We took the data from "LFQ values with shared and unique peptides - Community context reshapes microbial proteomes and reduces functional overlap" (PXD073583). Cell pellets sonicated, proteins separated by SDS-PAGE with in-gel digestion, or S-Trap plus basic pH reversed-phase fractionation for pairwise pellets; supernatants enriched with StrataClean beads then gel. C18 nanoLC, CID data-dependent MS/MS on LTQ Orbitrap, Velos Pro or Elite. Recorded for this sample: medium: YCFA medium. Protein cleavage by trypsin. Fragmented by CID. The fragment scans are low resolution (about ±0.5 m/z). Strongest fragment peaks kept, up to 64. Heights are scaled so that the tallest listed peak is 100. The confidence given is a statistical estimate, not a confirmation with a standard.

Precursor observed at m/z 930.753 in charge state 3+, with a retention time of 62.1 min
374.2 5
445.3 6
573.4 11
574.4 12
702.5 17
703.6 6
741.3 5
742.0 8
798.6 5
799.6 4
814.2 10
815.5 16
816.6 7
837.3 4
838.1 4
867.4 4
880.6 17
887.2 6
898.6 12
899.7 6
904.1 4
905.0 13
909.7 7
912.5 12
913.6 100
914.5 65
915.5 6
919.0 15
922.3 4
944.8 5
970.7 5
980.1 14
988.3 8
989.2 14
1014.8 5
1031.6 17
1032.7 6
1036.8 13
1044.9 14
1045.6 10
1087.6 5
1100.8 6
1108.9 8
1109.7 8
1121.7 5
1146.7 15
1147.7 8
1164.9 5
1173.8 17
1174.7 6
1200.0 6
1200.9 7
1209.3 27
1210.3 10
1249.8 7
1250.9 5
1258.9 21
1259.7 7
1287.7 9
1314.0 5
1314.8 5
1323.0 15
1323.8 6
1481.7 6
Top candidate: VTDFLKEDSDDDTYDSEIQEAVQK (99%)
Modifications: none
Molecular formula: C118H180N28O50
Intensity explained: 34%
Bonds covered: 10 of 23
From protein: DNA segregation ATPase FtsK/SpoIIIE, S-DNA-T family (SAMN02745229_00058, A0A1M5PPT2)
Protein positions: 907-930
Protein's organism: Butyrivibrio fibrisolvens
Neutral mass: 2789.237 Da
Matched peaks: 374.2 (y3), 574.4 (y5), 702.5 (y6), 703.6 (y6+i), 814.2 (b14-18^2), 815.5 (y7), 816.6 (y7+i), 880.6 (b15^2), 988.3 (b17^2), 1031.6 (y9), 1032.7 (y9+i), 1044.9 (b18^2), 1146.7 (y10), 1147.7 (y10+i), 1173.8 (b20^2), 1209.3 (b21^2), 1258.9 (b22^2), 1323.0 (b23^2), 1481.7 (b13)